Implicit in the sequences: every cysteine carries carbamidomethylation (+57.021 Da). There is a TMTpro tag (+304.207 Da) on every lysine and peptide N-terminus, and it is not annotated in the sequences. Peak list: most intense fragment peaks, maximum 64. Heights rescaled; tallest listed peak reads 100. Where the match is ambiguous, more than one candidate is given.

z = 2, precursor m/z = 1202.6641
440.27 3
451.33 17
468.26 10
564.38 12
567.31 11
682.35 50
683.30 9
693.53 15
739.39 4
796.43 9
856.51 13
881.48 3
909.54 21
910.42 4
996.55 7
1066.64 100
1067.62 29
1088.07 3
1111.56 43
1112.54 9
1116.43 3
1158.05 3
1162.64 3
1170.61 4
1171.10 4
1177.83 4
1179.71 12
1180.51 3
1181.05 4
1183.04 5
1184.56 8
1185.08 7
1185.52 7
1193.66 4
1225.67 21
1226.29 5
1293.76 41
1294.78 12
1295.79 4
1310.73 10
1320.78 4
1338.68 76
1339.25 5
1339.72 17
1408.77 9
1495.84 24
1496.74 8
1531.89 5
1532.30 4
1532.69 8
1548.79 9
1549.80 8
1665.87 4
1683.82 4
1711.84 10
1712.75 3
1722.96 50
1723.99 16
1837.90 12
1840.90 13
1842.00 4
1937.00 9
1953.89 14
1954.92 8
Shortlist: {"YVDGGISDNLPLYELK": "secure, 99%"}
PTMs: only the fixed ones; Precursor mass error: -1.9 ppm; Matched intensity: 89%; Bonds covered: 14 of 15; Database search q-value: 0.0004; Measured neutral mass: 2403.314 Da
Marked peaks:
| m/z | ion |
|---|---|
| 440.27 | a1 |
| 451.33 | y1 |
| 468.26 | b1 |
| 564.38 | y2 |
| 567.31 | b2 |
| 682.35 | b3 |
| 683.30 | b3 M+1 |
| 693.53 | y3 |
| 739.39 | b4 |
| 796.43 | b5 |
| 856.51 | y4 |
| 881.48 | a6 |
| 909.54 | b6 |
| 910.42 | b6 M+1 |
| 996.55 | b7 |
| 1066.64 | y6 |
| 1067.62 | y6 M+1 |
| 1111.56 | b8 |
| 1112.54 | b8 M+1 |
| 1162.64 | y7-NH3 |
| 1179.71 | y7 |
| 1180.51 | y7 M+1 |
| 1193.66 | p-H2O²⁺ |
| 1225.67 | b9 |
| 1293.76 | y8 |
| 1294.78 | y8 M+1 |
| 1310.73 | a10 |
| 1320.78 | b10-H2O |
| 1338.68 | b10 |
| 1408.77 | y9 |
| 1495.84 | y10 |
| 1496.74 | y10 M+1 |
| 1531.89 | b12-NH3 |
| 1548.79 | b12 |
| 1549.80 | b12 M+1 |
| 1665.87 | y12 |
| 1683.82 | a13 |
| 1711.84 | b13 |
| 1712.75 | b13 M+1 |
| 1722.96 | y13 |
| 1723.99 | y13 M+1 |
| 1837.90 | y14 |
| 1840.90 | b14 |
| 1842.00 | b14 M+1 |
| 1937.00 | y15 |
| 1953.89 | b15 |
| 1954.92 | b15 M+1 |

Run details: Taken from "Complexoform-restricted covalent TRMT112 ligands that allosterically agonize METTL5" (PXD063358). Sample source (organism): Homo sapiens. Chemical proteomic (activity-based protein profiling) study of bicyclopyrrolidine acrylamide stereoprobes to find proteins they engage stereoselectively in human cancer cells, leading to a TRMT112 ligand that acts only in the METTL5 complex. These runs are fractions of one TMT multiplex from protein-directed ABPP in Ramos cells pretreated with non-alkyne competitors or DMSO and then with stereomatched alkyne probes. The sample: strain: Ramos; material: cells; extract: streptavidin enrichment of probe-labelled proteins (protein-directed ABPP); method: TMT multiplex, MS3, Orbitrap; multiplexed conditions: DMSO or competitors FWG-1A, FWG-1B, FWG-2A, FWG-2B (50 µM, 3 h) followed by alkyne probes FWG-3A, FWG-3B, FWG-4A, FWG-4B (10 µM, 1 h); fraction: 07. Digestion was done with trypsin. Fragmented using CID. Fragment tolerance: 0.5 m/z.